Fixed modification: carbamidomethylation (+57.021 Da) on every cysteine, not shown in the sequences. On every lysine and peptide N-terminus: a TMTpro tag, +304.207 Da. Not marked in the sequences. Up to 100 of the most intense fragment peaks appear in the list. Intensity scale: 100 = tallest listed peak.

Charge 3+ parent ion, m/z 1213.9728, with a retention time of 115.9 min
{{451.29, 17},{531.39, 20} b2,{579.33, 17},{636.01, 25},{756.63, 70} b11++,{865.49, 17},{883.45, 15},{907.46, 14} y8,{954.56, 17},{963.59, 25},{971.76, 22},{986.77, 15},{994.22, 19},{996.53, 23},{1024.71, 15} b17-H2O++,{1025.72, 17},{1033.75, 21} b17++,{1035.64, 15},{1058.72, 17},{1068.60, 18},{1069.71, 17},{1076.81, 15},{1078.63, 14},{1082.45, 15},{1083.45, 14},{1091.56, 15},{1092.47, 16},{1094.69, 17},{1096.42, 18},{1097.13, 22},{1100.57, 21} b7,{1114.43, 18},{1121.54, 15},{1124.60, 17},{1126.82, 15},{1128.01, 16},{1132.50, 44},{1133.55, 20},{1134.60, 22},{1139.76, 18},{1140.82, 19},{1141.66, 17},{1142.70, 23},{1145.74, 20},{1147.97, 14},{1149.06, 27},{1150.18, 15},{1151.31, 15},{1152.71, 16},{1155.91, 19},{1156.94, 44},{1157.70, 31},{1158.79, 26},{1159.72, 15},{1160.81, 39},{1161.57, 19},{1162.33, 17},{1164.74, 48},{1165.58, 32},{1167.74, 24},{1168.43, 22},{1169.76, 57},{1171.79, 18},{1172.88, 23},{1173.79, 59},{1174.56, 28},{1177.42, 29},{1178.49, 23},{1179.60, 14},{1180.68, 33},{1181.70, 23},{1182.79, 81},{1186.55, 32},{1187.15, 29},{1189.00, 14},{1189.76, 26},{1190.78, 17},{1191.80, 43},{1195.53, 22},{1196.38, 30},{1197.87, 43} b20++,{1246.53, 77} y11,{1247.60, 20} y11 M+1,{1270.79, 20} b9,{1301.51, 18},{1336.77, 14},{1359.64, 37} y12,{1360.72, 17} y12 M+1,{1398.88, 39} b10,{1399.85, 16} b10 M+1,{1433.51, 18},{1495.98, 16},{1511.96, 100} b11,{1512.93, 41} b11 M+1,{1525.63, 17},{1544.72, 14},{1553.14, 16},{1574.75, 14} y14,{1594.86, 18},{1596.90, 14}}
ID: IIPTLEEGLQLPSPTATSQLPLESDAVECLN, 90%
Modifications: only the fixed ones | Molecular formula: C153[13C]7H264N36[15N]2O55S | Error: +1.1 ppm | Explained intensity: 24% | Protein match: Heterogeneous nuclear ribonucleoprotein K (HNRNPK, P61978) | Residues: 104-134 | Species: Homo sapiens | Precursor neutral mass: 3638.897 Da | Stretches of unproven order: I1-I2, P3-E7, G8-L9, P12-T17, S18-Q19, P21-E23, S24-N31

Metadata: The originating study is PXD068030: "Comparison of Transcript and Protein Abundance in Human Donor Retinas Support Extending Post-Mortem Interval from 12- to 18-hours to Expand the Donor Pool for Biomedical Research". The material is from Homo sapiens. The sample: material: retina (macular punch inferior to fovea); mixed in multiplex: post-mortem interval 12 h and 18 h, 7 donors; fraction: high pH fraction 27% acetonitrile. Digestion was done with trypsin. The peptide ions were fragmented by CID; the mass spectrometer was Orbitrap Eclipse. Fragment m/z values are accurate only to about 0.5.